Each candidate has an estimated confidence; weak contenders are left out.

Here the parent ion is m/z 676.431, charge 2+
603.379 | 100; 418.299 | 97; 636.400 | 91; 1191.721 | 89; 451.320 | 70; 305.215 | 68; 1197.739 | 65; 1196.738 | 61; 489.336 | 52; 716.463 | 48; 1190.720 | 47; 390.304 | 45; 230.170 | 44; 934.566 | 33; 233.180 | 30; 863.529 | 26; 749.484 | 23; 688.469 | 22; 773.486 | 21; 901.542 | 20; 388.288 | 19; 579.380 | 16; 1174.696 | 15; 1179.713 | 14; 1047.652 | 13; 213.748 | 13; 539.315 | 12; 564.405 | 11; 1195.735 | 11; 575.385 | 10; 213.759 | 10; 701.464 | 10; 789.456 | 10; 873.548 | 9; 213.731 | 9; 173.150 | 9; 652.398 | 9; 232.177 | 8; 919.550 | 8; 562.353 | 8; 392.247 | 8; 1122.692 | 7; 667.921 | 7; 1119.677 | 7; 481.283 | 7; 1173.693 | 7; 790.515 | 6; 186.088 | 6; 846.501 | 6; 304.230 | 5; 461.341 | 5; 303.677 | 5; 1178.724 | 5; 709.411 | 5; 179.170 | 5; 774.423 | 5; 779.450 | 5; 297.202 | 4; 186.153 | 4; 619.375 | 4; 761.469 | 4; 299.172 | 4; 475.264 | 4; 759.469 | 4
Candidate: (+304.21)-LANIGQK(+304.21)
Est. probability: 99%
Elemental formula: C48[13C]14H108N12[15N]4O16 | Theoretical neutral mass: 1350.8480 Da | Share of listed intensity explained: 56% | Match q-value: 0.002 | Observed mass: 1350.847 Da
Assignments:
* 603.379 = b3
* 418.299 = b1
* 636.400 = y3
* 451.320 = y1
* 305.215 = intact tag
* 489.336 = b2
* 716.463 = b4
* 390.304 = a1
* 934.566 = y6
* 863.529 = y5
* 749.484 = y4
* 688.469 = a4
* 773.486 = b5
* 901.542 = b6
* 579.380 = y2
* 575.385 = a3
* 873.548 = a6
* 562.353 = y2-NH3
* 667.921 = prec-NH3++
* 186.088 = internal-AN
* 846.501 = y5-NH3
* 461.341 = a2
* 619.375 = y3-NH3
* 299.172 = internal-ANI

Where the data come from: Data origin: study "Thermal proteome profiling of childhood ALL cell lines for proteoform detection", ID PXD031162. Biological source: Homo sapiens. Conditions of this sample: material: cells; health: childhood B cell precursor acute lymphoblastic leukemia; extract: soluble protein after heat treatment; fraction: 56. Digestion of the proteins employed trypsin. Recorded with HCD fragmentation (instrument: Q Exactive HF).